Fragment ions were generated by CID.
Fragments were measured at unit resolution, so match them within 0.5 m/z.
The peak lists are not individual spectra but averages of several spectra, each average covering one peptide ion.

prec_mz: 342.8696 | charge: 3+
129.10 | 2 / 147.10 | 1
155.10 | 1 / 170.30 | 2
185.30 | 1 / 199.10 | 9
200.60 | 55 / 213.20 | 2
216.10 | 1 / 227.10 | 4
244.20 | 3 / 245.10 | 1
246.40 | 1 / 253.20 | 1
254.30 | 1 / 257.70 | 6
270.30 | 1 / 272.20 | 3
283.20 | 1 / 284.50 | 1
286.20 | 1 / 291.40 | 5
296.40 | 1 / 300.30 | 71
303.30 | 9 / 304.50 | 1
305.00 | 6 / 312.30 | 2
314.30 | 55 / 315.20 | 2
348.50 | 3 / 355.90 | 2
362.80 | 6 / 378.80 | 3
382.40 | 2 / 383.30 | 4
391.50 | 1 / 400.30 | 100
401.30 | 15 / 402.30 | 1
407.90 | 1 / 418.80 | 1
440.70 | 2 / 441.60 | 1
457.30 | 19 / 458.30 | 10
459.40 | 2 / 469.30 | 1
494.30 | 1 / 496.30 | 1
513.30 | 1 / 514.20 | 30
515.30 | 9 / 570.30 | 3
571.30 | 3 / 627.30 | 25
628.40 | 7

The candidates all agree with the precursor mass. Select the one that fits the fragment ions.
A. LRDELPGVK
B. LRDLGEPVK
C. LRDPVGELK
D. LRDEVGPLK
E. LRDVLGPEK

A = LRDELPGVK. The counts of b and y ions that match are 16 for A, 7 for B, 6 for C, 8 for D and 7 for E.

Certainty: 99%
Peak assignments: {"y4": 400.30, "b5²⁺": 314.30, "y4²⁺": 200.60, "b4": 514.20, "b5": 627.30, "y8²⁺": 457.30, "y4 13C": 401.30, "b4 13C": 515.30, "y3": 303.30, "b5 13C": 628.40, "b6²⁺": 362.80}